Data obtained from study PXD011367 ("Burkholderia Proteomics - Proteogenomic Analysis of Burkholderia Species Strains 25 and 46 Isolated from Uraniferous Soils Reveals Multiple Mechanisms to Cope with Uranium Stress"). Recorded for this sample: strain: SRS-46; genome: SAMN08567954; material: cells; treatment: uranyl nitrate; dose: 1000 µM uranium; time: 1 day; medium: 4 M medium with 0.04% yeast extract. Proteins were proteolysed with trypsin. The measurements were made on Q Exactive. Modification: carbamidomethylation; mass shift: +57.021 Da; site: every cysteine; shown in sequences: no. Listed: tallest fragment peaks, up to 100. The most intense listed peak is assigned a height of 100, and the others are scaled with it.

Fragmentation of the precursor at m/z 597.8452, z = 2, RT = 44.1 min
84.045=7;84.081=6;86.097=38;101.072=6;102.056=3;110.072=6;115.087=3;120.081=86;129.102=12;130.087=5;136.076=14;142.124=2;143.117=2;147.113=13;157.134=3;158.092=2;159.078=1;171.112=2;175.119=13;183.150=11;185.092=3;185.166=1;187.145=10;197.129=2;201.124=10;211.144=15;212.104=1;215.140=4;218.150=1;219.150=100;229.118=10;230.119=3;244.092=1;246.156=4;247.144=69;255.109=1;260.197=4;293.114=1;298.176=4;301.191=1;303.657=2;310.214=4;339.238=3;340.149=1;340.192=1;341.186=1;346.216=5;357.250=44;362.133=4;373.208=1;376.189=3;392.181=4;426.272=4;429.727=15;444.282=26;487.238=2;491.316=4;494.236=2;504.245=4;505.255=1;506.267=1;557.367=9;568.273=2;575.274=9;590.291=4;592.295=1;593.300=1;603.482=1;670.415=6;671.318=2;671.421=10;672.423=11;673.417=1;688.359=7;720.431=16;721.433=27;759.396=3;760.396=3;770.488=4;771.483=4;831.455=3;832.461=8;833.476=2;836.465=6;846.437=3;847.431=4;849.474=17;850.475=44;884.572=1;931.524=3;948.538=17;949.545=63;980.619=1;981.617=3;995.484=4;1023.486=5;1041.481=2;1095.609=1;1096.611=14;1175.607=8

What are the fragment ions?
ion	m/z
y1 +K	147.113
y2 +L	260.197
y3 +P	357.250
y4 +S	444.282
y5 +L	557.367
y6 +Y	720.431
y7 +E	849.474
y8 +V	948.538
y9 +F	1095.609
b2 +VF	247.144
b3 +V	346.216
y1-H2O	129.102
y1-NH3	130.087
y3-H2O	339.238
y4-H2O	426.272
y7-H2O	831.455
a2	219.150
PL-CO internal	183.150
SP internal	185.092
LS internal	201.124
PL internal	211.144
VE internal	229.118
EY internal	293.114
LSP internal	298.176
FVE internal	376.189
VEY internal	392.181
immonium E-H2O	84.045
immonium K-NH3	84.081
immonium L/I	86.097
immonium E	102.056
immonium F	120.081
immonium Y	136.076

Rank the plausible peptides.
- VFVEYLSPLK (confident, 99%)

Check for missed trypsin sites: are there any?
No, none.

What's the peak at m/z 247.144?
The peak at m/z 247.144 comes from b2, that is, the first 2 residues (VF), charge 1+.

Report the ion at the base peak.
What appears at m/z 219.150 is a2, namely the first 2 residues (VF), charge 1+, minus CO.

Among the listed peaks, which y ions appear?
y1, y2, y3, y4, y5, y6, y7, y8 and y9.